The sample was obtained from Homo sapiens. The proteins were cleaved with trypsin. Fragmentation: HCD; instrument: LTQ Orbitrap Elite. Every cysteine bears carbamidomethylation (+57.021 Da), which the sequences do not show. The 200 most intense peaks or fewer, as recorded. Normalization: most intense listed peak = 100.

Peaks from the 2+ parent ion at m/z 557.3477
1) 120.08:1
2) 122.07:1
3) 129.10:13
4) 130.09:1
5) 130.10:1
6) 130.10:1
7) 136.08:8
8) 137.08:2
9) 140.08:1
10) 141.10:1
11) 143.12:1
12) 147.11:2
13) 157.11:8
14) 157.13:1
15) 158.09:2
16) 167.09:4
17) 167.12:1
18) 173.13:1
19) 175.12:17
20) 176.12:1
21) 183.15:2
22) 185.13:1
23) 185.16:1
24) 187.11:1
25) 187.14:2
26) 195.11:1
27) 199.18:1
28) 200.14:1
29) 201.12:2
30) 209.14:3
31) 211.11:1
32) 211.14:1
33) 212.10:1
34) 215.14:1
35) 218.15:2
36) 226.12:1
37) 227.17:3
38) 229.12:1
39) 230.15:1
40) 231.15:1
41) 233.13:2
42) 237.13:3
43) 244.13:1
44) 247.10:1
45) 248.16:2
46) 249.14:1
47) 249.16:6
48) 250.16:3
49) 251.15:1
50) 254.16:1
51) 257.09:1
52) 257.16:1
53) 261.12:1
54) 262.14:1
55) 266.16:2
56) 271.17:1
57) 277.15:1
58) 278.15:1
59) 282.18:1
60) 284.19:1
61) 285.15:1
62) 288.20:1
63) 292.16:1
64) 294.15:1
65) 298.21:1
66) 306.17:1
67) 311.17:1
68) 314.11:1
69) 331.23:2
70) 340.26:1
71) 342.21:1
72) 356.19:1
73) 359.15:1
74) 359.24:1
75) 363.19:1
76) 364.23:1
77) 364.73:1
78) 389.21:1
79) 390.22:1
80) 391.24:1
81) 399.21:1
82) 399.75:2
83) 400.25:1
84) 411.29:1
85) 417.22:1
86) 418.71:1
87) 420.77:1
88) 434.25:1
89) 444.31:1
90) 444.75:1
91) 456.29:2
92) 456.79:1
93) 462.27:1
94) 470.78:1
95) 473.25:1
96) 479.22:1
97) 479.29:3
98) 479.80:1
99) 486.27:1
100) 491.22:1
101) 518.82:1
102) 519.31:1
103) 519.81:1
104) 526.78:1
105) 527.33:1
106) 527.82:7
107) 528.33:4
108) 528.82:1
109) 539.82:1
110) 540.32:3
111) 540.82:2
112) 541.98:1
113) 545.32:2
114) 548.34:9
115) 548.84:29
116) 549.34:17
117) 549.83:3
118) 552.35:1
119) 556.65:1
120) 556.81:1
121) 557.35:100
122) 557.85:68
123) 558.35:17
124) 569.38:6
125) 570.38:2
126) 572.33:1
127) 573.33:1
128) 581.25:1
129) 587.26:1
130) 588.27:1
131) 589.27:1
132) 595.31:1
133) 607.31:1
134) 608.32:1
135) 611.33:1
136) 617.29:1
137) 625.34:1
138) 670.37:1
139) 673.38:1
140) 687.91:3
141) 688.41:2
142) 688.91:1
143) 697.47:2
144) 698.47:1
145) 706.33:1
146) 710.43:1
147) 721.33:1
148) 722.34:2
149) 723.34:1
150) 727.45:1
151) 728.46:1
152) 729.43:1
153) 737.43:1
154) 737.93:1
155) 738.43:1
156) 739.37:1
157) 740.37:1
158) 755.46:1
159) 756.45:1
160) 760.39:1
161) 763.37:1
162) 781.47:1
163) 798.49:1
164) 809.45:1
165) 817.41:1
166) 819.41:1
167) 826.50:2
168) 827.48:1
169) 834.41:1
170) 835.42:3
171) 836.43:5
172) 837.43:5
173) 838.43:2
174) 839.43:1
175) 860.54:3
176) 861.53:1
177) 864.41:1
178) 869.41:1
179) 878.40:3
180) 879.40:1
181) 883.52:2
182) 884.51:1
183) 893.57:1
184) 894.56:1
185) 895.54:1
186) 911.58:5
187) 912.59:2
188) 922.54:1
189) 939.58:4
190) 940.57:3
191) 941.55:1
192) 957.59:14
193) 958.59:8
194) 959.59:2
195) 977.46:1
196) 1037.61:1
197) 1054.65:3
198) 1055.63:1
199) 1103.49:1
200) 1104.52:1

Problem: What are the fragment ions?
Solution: y1+ at 175.12, y2+ at 288.20, y3+ at 359.24, y5+ at 569.38, y6+ at 697.47, y7+ at 860.54, y8+ at 957.59, y8++ at 479.29, b2+ at 254.16, b3+ at 417.22, b4+ at 545.32, b6+ at 755.46, b7+ at 826.50, b8+ at 939.58, y1-H2O+ at 157.11, y1-NH3+ at 158.09, y2-NH3+ at 271.17, y3-NH3+ at 342.21, y5-NH3+ at 552.35, y8-NH3++ at 470.78, b2-NH3+ at 237.13, b3-H2O+ at 399.21, b8-NH3+ at 922.54, a7+ at 798.49, a8+ at 911.58, parent-H2O++ at 548.34, parent-NH3++ at 548.84, parent++ at 557.35, IA-CO internal at 157.13, PI-CO internal at 183.15, IA internal at 185.13, PI internal at 211.14, PY-CO internal at 233.13, PY internal at 261.12, YK internal at 292.16, IAL internal at 298.21, PYK internal at 389.21, PYKP internal at 486.27, imm(Y) at 136.08, imm(Y) isotope at 137.08, y1+ isotope at 176.12, PYK internal isotope at 390.22, y8++ isotope at 479.80, parent-NH3++ isotope at 549.34, parent-NH3++ 2nd isotope at 549.83, parent++ isotope at 557.85, parent++ 2nd isotope at 558.35, y5+ isotope at 570.38, y6+ isotope at 698.47, a8+ isotope at 912.59, b8+ isotope at 940.57, y8+ isotope at 958.59, y8+ 2nd isotope at 959.59

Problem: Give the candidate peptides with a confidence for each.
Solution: RPYKPIALR
Match confidence: almost certain, 99%

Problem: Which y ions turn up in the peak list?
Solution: y1, y2, y3, y5, y6, y7 and y8.

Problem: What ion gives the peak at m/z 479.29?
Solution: m/z: 479.29 | Ion: y8++ | Description: the last 8 residues (PYKPIALR), charge 2+

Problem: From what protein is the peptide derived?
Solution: Metastasis-associated protein MTA1 (MTA1, Q13330), residues 683 to 691.

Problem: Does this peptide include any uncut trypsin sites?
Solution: It has none.